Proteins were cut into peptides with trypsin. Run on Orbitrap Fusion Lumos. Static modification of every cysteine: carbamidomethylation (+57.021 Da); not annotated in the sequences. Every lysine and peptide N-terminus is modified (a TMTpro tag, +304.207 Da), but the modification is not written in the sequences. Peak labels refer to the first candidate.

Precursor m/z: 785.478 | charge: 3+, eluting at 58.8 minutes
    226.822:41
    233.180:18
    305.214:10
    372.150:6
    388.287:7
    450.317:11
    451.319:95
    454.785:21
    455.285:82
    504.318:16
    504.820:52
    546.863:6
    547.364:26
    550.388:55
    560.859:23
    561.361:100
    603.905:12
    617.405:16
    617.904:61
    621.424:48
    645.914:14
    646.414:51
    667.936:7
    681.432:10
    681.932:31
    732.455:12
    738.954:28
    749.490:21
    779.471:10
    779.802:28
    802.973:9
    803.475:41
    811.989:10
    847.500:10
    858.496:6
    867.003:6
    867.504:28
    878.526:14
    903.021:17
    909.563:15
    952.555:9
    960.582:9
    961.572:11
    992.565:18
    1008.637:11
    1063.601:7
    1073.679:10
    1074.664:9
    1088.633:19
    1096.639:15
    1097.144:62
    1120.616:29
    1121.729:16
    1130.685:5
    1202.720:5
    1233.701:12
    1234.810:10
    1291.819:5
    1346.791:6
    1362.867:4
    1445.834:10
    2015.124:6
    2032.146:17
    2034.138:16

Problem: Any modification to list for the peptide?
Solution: Reportable modification: yes; deamidation on Q10.

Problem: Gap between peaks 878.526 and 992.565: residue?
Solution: The gap amounts to 114.039; the matching residue is asparagine (N) at residue mass 114.043.

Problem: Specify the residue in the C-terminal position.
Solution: K, that is, lysine.

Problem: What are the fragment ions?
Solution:
  561.361 b5^2
  451.319 y1
  455.285 b3^2
  617.904 b6^2
  550.388 y2
  504.820 b4^2
  646.414 b7^2
  621.424 y3
  803.475 b10^2
  681.932 b8^2
  1120.616 y8
  867.504 b11^2
  779.802 prec-NH3^3
  738.954 b9^2
  749.490 y4
  992.565 y6
  903.021 b12^2
  909.563 b3
  878.526 y5
  1233.701 y9
  732.455 y4-NH3
  1008.637 b4
  779.471 prec-H2O^3
  1234.810 b6
  305.214 tag ion
  952.555 b13^2
  1063.601 y7
  1346.791 y10
  372.150 int(NQ[+0.9840]Q)
  858.496 b11-H2O^2
  1291.819 b7
  1362.867 b8

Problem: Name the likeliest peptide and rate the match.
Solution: KGDVIIGANQ[+0.9840]QAVK (prob. 98%)

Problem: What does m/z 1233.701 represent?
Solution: The signal at m/z 1233.701 is annotated y9: the last 9 residues (IGANQQAVK), charge 1+.

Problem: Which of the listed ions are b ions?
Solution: b3, b4, b5, b6, b7, b8, b9, b10, b11, b12 and b13.

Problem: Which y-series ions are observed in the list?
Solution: y1, y2, y3, y4, y5, y6, y7, y8, y9 and y10.

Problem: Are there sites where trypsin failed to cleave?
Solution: The count is 1, after K1.